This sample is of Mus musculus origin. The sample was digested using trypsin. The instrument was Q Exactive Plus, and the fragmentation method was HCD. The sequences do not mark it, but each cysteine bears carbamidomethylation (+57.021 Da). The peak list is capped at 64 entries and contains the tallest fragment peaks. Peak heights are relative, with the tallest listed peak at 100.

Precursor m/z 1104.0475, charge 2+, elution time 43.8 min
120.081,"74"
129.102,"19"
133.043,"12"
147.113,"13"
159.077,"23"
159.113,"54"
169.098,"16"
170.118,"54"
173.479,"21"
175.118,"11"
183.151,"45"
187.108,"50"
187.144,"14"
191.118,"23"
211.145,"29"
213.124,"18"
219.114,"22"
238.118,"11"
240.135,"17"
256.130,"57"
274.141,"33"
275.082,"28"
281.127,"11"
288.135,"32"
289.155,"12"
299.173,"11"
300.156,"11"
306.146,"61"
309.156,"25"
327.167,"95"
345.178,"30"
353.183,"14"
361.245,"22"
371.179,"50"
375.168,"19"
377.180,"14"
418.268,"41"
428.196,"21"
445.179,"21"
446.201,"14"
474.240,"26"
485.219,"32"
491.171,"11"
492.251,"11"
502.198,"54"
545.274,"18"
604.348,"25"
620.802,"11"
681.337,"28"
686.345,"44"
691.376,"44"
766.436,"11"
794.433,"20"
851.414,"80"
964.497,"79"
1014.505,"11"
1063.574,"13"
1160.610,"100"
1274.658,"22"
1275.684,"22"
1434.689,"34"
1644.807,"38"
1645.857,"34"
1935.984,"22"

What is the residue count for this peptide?
The peptide is 19 residues long.

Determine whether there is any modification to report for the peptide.
Yes. Modification(s): hydroxyisobutyrylation on K18.

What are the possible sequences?
SVSAFAPICNPVLCSWGK(+86.04)K (fairly confident, 90%)

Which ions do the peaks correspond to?
120.081,imm(F)
129.102,y1-H2O
133.043,imm(C(cam))
147.113,y1
159.077,int SA
159.113,a2
169.098,b2-H2O
183.151,int PI-CO
187.108,b2
191.118,int AF-CO
211.145,int PI
219.114,int AF
256.130,b3-H2O
274.141,b3
275.082,int CN
288.135,int SAF-H2O
306.146,int SAF
327.167,b4-H2O
345.178,b4
361.245,y2
371.179,int PIC
377.180,int SAFA
418.268,y3
474.240,b5-H2O
485.219,int PICN
491.171,int CSWG
492.251,b5
545.274,b6-H2O
604.348,y4
681.337,int PICNPV
691.376,y5
851.414,y6
964.497,y7
1063.574,y8
1160.610,y9
1274.658,y10
1434.689,y11
1644.807,y13

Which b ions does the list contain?
b2, b3, b4 and b5.

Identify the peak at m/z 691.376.
The peak at m/z 691.376 is y5: the last 5 residues (SWGKK), charge 1+.

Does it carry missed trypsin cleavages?
No missed cleavages.